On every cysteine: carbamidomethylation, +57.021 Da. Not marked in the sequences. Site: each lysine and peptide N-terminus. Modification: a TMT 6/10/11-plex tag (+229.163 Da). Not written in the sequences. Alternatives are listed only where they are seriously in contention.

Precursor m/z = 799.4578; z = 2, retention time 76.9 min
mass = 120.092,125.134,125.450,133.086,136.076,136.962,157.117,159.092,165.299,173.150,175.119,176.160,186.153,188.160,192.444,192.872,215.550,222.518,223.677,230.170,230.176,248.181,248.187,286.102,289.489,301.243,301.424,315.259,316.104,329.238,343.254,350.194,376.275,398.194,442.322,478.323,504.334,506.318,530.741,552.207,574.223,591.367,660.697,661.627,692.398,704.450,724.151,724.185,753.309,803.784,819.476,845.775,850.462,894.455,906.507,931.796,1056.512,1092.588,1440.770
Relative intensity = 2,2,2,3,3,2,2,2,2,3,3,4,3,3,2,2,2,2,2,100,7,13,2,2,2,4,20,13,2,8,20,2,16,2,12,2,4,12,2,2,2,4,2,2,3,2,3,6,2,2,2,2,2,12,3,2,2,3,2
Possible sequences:
1. IYWSDLSQK: firm
Elemental formula: C69[13C]8H118N14[15N]2O20
Theoretical neutral mass: 1596.8917 Da
Mass error: +5.8 ppm
Matched intensity: 59%
Bonds covered: 8 of 8
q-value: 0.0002
Observed mass: 1596.901 Da
Order taken from the database: none
Identified fragments: 376.275 is y1, 504.334 is y2, 591.367 is y3, 704.450 is y4, 819.476 is y5, 906.507 is y6, 1092.588 is y7, 343.254 is b1, 506.318 is b2, 692.398 is b3, 894.455 is b5, 315.259 is a1, 478.323 is a2, 552.207 is internal-YWSD, 136.076 is immonium Y, 159.092 is immonium W, 230.170 is tag ion

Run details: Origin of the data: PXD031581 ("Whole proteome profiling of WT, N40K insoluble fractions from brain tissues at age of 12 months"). Sample from Mus musculus. Recorded for this sample: run type: fraction series; material: hippocampus; time: 12 months of age; extract: RIPA-insoluble fraction (8 M urea, 2% SDS); tmt mix: wild type and N40K transgenic; fraction: 30. Cleaved with trypsin. Acquisition details: instrument Q Exactive HF, fragmentation HCD.